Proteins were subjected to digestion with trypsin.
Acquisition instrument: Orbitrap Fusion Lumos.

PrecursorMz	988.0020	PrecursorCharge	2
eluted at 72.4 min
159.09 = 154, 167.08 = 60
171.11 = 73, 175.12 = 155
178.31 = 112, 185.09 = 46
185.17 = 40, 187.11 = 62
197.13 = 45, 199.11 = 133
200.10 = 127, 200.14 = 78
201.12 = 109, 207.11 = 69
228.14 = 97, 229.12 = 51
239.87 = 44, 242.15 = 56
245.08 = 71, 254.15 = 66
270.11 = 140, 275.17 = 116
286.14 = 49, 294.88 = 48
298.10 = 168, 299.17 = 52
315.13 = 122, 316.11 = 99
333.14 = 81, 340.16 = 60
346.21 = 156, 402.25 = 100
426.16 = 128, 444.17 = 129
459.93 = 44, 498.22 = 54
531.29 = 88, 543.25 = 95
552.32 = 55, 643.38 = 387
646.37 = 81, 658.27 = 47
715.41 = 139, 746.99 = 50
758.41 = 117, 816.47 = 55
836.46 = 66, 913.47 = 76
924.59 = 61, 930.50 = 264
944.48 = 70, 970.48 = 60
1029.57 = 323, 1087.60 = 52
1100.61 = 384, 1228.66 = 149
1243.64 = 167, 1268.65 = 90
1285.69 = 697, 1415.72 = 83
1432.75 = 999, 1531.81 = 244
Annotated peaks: 175.12 y1 +R; 402.25 y3 +NL; 531.29 y4 +E; 715.41 y6 +AL; 816.47 y7 +T; 930.50 y8 +N; 1029.57 y9 +V; 1100.61 y10 +A; 1228.66 y11 +Q; 1285.69 y12 +G; 1432.75 y13 +F; 1531.81 y14 +V; 245.08 b2 +ED; 316.11 b3 +A; 444.17 b4 +Q; 543.25 b5 +V; 913.47 y8-NH3; 1268.65 y12-NH3; 1415.72 y13-NH3; 298.10 b3-H2O; 426.16 b4-H2O; 171.11 AV internal; 200.10 AQ internal; 200.14 QV-CO internal; 228.14 QV internal; 299.17 AQV internal; 315.13 DAQ internal
ID: EDAQVFGQAVNTALENLR [99%]
Mods: none
Molecular formula: C84H135N25O30
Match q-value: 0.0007
Observed mass: 1973.989 Da
Order taken from the database: E1-D2, A13-L14, N16-L17